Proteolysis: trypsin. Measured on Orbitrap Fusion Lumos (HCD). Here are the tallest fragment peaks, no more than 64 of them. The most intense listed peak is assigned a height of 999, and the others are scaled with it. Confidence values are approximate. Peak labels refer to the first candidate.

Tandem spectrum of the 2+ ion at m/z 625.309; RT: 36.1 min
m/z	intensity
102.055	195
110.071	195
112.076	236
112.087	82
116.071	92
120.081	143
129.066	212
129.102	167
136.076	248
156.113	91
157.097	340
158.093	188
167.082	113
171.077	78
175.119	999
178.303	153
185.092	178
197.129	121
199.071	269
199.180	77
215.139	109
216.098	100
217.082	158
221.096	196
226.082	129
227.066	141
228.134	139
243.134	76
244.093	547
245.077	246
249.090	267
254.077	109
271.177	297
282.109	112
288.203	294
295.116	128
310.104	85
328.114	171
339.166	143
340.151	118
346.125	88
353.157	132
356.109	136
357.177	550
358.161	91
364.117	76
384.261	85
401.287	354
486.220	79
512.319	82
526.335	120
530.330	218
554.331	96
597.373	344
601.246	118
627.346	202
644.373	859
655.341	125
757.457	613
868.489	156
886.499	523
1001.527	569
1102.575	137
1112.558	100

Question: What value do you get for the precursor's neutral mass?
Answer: Neutral mass = 2 × (m/z − 1.00728) = 1248.603 Da.

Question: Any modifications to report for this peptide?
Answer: Yes, record oxidation on M1.

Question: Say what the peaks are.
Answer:
y1: 175.119
y5: 644.373
y6: 757.457
y8: 1001.527
internal EIN: 357.177
internal NE: 244.093
y7: 886.499
y3: 401.287
y2-NH3: 271.177
y2: 288.203
internal TD-H2O: 199.071
b2: 249.090
internal DE: 245.077
y4: 530.330
y5-NH3: 627.346
a2: 221.096
Imm-E: 102.055
y1-NH3: 158.093
b2-CH4SO: 185.092
internal TDE-H2O: 328.114
internal TD: 217.082
y7-H2O: 868.489
internal EIN-H2O: 339.166
internal DE-H2O: 227.066
internal IN: 228.134
y9: 1102.575
internal NE-H2O: 226.082
internal DEI-H2O: 340.151
internal EI-CO: 215.139
internal NE-CO: 216.098
internal DEI: 358.161
internal TDE: 346.125
y3-NH3: 384.261
y4-H2O: 512.319
Imm-R-NH3: 112.087
internal EINE: 486.220
b3: 364.117
internal EI: 243.134

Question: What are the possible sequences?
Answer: M[Oxidation]TDEINEIIR
Confidence: 99%
Competing matches: none